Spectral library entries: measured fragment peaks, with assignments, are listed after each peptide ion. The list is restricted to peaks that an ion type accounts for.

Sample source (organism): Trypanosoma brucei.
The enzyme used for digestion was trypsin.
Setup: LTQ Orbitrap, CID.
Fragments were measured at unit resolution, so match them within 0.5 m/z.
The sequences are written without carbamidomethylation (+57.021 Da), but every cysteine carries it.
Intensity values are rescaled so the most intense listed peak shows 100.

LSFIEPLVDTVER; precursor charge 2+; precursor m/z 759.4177
330.1 -> 3 (b3-H2O)
416.4 -> 2 (y7^2)
461.1 -> 2 (b4)
572.4 -> 8 (b5-H2O)
590.3 -> 9 (b5)
619.4 -> 14 (y5)
687.2 -> 2 (b6)
701.4 -> 4 (y6-NH3)
718.4 -> 4 (y6)
800.4 -> 3 (b7)
831.4 -> 4 (y7)
881.5 -> 4 (b8-H2O)
899.4 -> 5 (b8)
928.5 -> 100 (y8)
929.6 -> 17 (y8+i)
1057.5 -> 29 (y9)
1058.5 -> 10 (y9+i)
1170.7 -> 5 (y10)
Reliability: 99%

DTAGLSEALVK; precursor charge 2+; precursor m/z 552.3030
199.0 -> 7 (b2-H2O)
246.3 -> 6 (y2)
270.1 -> 9 (b3-H2O)
287.9 -> 6 (b3)
327.1 -> 7 (b4-H2O)
345.2 -> 12 (b4)
430.2 -> 9 (y4)
440.3 -> 18 (b5-H2O)
444.4 -> 27 (y9^2)
458.2 -> 53 (b5)
494.8 -> 11 (y10^2)
527.3 -> 13 (b6-H2O)
646.4 -> 100 (y6)
647.4 -> 8 (y6+i)
674.2 -> 6 (b7)
745.2 -> 7 (b8)
759.5 -> 18 (y7)
816.5 -> 52 (y8)
817.6 -> 13 (y8+i)
858.4 -> 22 (b9)
887.6 -> 36 (y9)
888.7 -> 6 (y9+i)
939.4 -> 14 (b10-H2O)
957.4 -> 26 (b10)
958.6 -> 9 (b10+i)
Reliability: 99%

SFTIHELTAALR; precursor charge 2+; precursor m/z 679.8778
235.4 -> 7 (b2)
318.2 -> 18 (b3-H2O)
336.2 -> 6 (b3)
430.4 -> 7 (y4)
456.0 -> 29 (y8^2)
512.3 -> 15 (y9^2)
531.4 -> 25 (y5)
532.3 -> 7 (y5+i)
554.0 -> 14 (y10-H2O^2)
558.4 -> 11 (a5)
563.0 -> 26 (y10^2)
568.5 -> 6 (b5-H2O)
586.5 -> 12 (b5)
644.4 -> 42 (y6)
645.3 -> 13 (y6+i)
670.8 -> 20 (precursor-H2O^2)
715.4 -> 8 (b6)
773.4 -> 48 (y7)
774.5 -> 20 (y7+i)
828.4 -> 11 (b7)
910.5 -> 100 (y8)
911.6 -> 32 (y8+i)
1023.7 -> 10 (y9)
1024.6 -> 7 (y9+i)
Reliability: 99%

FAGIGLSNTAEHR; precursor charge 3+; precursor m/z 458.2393
191.1 -> 6 (a2)
219.2 -> 7 (b2)
389.2 -> 3 (b4)
492.9 -> 37 (y9^2)
569.0 -> 8 (y11-H2O^2)
578.0 -> 100 (y11^2)
613.5 -> 20 (y5 or y12^2)
814.5 -> 2 (y7)
Reliability: 99%